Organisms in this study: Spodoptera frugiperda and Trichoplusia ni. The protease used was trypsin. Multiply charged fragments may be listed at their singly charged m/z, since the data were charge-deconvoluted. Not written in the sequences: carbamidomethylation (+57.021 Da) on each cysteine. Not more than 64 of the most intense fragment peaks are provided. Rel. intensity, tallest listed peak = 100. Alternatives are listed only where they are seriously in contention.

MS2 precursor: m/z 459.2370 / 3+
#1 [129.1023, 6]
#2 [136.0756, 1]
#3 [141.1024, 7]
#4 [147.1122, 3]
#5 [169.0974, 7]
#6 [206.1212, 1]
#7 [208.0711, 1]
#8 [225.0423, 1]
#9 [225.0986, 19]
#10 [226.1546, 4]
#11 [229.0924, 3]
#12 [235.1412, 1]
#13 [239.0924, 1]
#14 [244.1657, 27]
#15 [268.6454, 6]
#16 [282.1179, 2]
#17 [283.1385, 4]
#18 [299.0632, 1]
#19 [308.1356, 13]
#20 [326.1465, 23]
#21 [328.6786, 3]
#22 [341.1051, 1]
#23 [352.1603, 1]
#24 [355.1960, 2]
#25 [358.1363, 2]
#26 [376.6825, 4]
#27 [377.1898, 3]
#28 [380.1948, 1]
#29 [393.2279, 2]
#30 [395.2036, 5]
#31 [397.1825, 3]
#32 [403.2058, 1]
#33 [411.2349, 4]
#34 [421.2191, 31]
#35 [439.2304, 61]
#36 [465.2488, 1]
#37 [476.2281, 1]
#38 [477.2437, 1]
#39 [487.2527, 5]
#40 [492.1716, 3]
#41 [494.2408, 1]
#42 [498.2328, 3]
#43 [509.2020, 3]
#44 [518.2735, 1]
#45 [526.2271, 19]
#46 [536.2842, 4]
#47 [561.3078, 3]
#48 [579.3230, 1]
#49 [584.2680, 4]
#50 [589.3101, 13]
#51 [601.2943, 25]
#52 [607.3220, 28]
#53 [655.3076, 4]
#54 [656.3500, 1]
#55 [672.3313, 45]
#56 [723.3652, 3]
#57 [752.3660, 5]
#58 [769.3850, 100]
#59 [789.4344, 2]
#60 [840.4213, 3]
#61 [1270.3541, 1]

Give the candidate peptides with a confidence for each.
SHTLPAPANNEPK
Match confidence: 0.99

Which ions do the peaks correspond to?
147.1122 = y1, 244.1657 = y2, 487.2527 = y4, 601.2943 = y5, 672.3313 = y6, 769.3850 = y7, 840.4213 = y8, 225.0986 = b2, 326.1465 = b3, 439.2304 = b4, 536.2842 = b5, 268.6454 = b5++, 607.3220 = b6, 129.1023 = y1-H2O, 226.1546 = y2-H2O, 355.1960 = y3-H2O, 584.2680 = y5-NH3, 655.3076 = y6-NH3, 376.6825 = y7-NH3++, 308.1356 = b3-H2O, 421.2191 = b4-H2O, 518.2735 = b5-H2O, 589.3101 = b6-H2O, 411.2349 = a4, 579.3230 = a6, 141.1024 = int PA-CO, 169.0974 = int PA, 229.0924 = int NN, 283.1385 = int PAN, 358.1363 = int NNE, 397.1825 = int PANN, 526.2271 = int PANNE

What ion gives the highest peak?
You are looking at y7 at m/z 769.3850, which corresponds to the last 7 residues (PANNEPK), charge 1+.